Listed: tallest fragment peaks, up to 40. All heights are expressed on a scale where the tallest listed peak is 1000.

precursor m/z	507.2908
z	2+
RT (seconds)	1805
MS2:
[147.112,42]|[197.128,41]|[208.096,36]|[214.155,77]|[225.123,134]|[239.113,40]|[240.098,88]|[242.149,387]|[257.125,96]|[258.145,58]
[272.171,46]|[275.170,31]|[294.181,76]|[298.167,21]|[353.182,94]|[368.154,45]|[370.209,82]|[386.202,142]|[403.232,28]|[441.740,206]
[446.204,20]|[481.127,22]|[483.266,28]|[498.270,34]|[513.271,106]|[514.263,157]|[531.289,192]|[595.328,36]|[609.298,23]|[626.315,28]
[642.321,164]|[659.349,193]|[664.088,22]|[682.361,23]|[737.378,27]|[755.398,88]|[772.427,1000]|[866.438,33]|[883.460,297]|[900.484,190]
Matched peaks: 147.112 is y1 +K; 275.170 is y2 +Q; 403.232 is y3 +Q; 531.289 is y4 +Q; 659.349 is y5 +Q; 772.427 is y6 +L; 900.484 is y7 +Q; 242.149 is b2 +IQ; 258.145 is y2-NH3; 386.202 is y3-NH3; 514.263 is y4-NH3; 642.321 is y5-NH3; 755.398 is y6-NH3; 883.460 is y7-NH3; 225.123 is b2-NH3; 214.155 is a2; 257.125 is QQ internal; 370.209 is QLQ internal
Peptide: IQLQQQQK
Match confidence: 50%
Next best: LQLQQQQK, 50%
The sequence fits with Ile and with Leu.

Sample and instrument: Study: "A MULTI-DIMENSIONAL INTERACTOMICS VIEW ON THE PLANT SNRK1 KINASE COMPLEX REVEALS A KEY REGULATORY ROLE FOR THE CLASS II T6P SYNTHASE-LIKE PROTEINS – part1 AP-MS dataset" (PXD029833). The specimen is from Arabidopsis thaliana. Peptides were produced with trypsin as the protease.